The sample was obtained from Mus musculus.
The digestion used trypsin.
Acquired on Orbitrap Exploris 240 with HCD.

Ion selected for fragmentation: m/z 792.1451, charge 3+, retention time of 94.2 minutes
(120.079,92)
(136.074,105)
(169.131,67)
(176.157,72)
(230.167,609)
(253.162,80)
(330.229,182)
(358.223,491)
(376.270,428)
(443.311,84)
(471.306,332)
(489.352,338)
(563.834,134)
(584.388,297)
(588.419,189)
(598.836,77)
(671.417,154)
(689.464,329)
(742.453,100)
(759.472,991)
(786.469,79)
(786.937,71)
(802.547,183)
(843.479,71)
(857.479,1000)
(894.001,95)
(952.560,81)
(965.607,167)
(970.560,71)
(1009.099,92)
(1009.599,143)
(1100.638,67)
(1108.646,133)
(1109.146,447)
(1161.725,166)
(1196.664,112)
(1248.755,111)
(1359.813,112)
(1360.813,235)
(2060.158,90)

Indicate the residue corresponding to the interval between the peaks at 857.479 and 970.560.
Delta = 113.081; match: leucine or isoleucine (L/I) (residue mass 113.084).

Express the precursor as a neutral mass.
2373.413 Da. Working: subtract the proton mass 1.00728 from the m/z, then multiply by 3.

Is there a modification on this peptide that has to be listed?
Yes. Reportable: a TMT 6/10/11-plex tag on the N-terminus and a TMT 6/10/11-plex tag on K17.

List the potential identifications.
1. [+229.1629]-QILSADLRSPVYLTVLK[+229.1629]: 99%

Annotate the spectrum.
immonium Y at 136.074; tag ion at 230.167; a1+ at 330.229; b1+ at 358.223; y1+ at 376.270; a2+ at 443.311; b2+ at 471.306; y2+ at 489.352; b8++ at 563.834; b3+ at 584.388; y3+ at 588.419; b9-NH3++ at 598.836; b4+ at 671.417; y4+ at 689.464; b5+ at 742.453; y11++ at 759.472; p-NH3+++ at 786.469; b12++ at 786.937; y5+ at 802.547; b13++ at 843.479; b6+ at 857.479; b14++ at 894.001; y15++ at 952.560; y6+ at 965.607; b7+ at 970.560; y16++ at 1009.099; y16++ isotope at 1009.599; b8-H2O+ at 1108.646; y8+ at 1161.725; b9-NH3+ at 1196.664; y9+ at 1248.755

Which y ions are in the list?
y1, y2, y3, y4, y5, y6, y8, y9, y11, y15 and y16.

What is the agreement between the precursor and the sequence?
Against the calculated m/z of 792.1540, the error is -11.2 ppm.

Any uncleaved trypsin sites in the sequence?
1 altogether: after R8.

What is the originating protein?
Puromycin-sensitive aminopeptidase (Npepps, Q11011), residues 738 to 754.